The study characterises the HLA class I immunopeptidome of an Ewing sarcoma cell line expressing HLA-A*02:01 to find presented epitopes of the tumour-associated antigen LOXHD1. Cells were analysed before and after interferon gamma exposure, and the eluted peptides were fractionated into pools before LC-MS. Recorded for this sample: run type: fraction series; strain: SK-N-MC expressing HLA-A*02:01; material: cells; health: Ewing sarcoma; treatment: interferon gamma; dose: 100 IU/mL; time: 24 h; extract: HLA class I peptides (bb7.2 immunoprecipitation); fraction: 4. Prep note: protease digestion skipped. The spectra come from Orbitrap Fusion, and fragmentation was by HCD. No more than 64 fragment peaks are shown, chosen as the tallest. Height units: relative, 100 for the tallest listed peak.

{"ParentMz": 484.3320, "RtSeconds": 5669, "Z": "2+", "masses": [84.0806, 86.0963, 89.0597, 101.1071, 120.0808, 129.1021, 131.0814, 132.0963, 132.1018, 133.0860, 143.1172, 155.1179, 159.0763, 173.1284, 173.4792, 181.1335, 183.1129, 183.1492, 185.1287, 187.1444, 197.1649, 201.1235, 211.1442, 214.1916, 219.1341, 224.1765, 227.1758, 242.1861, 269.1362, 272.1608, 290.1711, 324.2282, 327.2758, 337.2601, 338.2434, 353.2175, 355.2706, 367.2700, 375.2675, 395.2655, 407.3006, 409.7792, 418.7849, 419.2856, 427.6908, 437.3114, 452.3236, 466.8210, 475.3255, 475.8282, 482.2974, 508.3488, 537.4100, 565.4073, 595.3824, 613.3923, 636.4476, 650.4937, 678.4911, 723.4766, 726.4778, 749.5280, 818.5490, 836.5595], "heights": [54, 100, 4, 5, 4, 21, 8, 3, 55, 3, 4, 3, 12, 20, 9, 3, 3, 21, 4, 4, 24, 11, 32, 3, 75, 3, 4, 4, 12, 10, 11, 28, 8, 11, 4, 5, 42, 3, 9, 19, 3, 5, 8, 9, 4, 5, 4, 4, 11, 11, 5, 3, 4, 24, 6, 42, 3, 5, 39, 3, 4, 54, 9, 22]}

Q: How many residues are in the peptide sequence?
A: It has 9 residues.

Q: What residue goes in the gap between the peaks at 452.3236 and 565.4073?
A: Difference 113.0837, in line with leucine or isoleucine (L/I) (residue mass 113.0841).

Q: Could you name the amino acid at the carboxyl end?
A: Leucine or isoleucine, written L/I.

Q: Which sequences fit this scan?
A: KILPLLASL
Probability: 99%
Could also be: nothing close

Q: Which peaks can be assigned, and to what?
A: 86.0963 = imm. L/I, 219.1341 = y2, 132.1018 = y1, 749.5280 = b7, 84.0806 = imm. K-17, 613.3923 = y6, 355.2706 = b3, 678.4911 = b6, 211.1442 = int(LP), 324.2282 = int(ILP), 565.4073 = b5, 836.5595 = b8, 183.1492 = int(LP-28), 395.2655 = int(PLLA), 159.0763 = int(AS), 201.1235 = y2-18, 290.1711 = y3, 337.2601 = b3-18, 475.8282 = precursor-18^2+ isotope, 475.3255 = precursor-18^2+, 272.1608 = y3-18, 375.2675 = b7^2+, 818.5490 = b8-18, 419.2856 = b8^2+ isotope, 418.7849 = b8^2+, 131.0814 = int(AS-28), 327.2758 = a3, 595.3824 = y6-18, 101.1071 = a1, 650.4937 = a6, 409.7792 = b8-18^2+, 482.2974 = int(PLLAS), 437.3114 = int(ILPL), 242.1861 = b2, 338.2434 = b3-17, 227.1758 = int(IL), 185.1287 = int(LA), 726.4778 = y7, 537.4100 = a5, 452.3236 = b4, 224.1765 = b2-18, 214.1916 = a2

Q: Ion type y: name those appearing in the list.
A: y1, y2, y3, y6 and y7.

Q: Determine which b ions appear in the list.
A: b2, b3, b4, b5, b6, b7 and b8.

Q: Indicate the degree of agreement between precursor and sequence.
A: The error is +1.7 ppm, given a calculated m/z of 484.3312.

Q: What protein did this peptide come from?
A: Lysine-specific demethylase 5B (KDM5B, Q9UGL1), residues 1231 to 1239.